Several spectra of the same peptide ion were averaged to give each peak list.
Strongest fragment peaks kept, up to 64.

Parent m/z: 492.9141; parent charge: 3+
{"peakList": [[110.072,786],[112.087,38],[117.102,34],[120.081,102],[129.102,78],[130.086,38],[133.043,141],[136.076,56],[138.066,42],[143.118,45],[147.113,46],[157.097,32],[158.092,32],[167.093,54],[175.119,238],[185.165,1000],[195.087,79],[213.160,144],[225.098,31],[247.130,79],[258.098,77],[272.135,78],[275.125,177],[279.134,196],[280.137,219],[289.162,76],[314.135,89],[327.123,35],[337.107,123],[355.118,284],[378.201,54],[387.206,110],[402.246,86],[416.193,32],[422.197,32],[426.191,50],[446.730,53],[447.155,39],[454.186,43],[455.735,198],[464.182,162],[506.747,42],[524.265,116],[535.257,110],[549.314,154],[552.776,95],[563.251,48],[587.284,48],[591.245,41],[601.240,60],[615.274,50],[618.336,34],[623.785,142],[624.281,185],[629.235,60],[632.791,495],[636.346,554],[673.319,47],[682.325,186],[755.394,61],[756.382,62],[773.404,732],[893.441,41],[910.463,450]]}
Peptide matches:
1) LVC[Carbamidomethyl]GHHHSFINR - 0.99
Theoretical neutral mass: 1475.7204 Da; Share of listed intensity explained: 80%; Protein match: Universal stress protein D (uspD, P0AAB8); Position in protein: 107-118; Residues the ladder does not order: none
Annotated peaks:
110.072	H immonium
112.087	R-NH3 immonium
120.081	F immonium
133.043	C(cam) immonium
158.092	y1-NH3+
167.093	internal GH-CO
175.119	y1+
185.165	a2+
195.087	internal GH
213.160	b2+
225.098	internal HS
247.130	internal HH-CO
272.135	y2-NH3+
275.125	internal HH
289.162	y2+
355.118	internal C[Carbamidomethyl]GH
378.201	y6-H2O++
387.206	y6++
402.246	y3+
422.197	y10+++
446.730	y7-H2O++
454.186	internal VC[Carbamidomethyl]GH
455.735	y7++
524.265	y8++
549.314	y4+
552.776	y9++
618.336	y5-H2O+
623.785	y10-H2O++
624.281	y10-NH3++
632.791	y10++
636.346	y5+
673.319	y11-H2O++
682.325	y11++
755.394	y6-H2O+
756.382	y6-NH3+
773.404	y6+
893.441	y7-NH3+
910.463	y7+

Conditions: organism=Escherichia coli. Fragmentation | HCD.